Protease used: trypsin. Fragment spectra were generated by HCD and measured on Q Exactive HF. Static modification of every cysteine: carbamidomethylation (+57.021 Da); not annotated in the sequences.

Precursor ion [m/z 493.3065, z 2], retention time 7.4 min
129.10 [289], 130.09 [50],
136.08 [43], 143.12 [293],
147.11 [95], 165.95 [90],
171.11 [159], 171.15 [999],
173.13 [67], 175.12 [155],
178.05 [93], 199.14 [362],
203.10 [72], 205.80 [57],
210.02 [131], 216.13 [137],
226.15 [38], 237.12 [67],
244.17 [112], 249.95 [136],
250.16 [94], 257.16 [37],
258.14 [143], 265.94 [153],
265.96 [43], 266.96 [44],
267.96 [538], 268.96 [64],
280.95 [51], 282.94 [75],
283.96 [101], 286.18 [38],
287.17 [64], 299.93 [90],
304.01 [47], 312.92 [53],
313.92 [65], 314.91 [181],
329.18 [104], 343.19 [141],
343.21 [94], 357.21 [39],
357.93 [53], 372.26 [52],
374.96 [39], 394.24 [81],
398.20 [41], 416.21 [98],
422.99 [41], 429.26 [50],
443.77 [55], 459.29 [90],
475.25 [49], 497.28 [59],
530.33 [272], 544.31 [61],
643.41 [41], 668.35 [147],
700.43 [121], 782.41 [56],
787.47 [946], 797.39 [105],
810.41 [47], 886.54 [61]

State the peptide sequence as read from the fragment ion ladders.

Precursor m/z 493.3065 at 2+ works out to 984.598 Da neutral mass.

y-ion ladder, read starting at the C-terminus, from H2O plus a proton (19.018):
y1 147.11: +128.09 = K
y2 244.17: +97.06 = P
y3 372.26: +128.09 = K
y4 459.29: +87.03 = S
y5 530.33: +71.04 = A
y6 643.41: +113.08 = L/I
y7 700.43: +57.02 = G
y8 787.47: +87.04 = S
y9 886.54: +99.07 = V
MH+ minus the last y ion: 99.07 = V

Reading from the N-terminal end, the b series starts at a proton (1.007):
b2 199.14: +198.13 = maybe V + V
b3 286.18: +87.04 = S

Match = VVSGIASKPK, mass (calc.) = 984.597 Da. The masses do not tell L from I, so that choice is not read from the ladders.

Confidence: 99%
Peak labels: y1-H2O = 129.10, y1-NH3 = 130.09, GI-CO internal = 143.12, y1 = 147.11, GI internal = 171.11, a2 = 171.15, b2 = 199.14, SK internal = 216.13, y2-H2O = 226.15, y2 = 244.17, SGI internal = 258.14, b3 = 286.18, ASK internal = 287.17, SGIA internal = 329.18, VSGI internal = 357.21, y3 = 372.26, y8^2+ = 394.24, y9^2+ = 443.77, y4 = 459.29, y5 = 530.33, y6 = 643.41, y7 = 700.43, y8 = 787.47, y9 = 886.54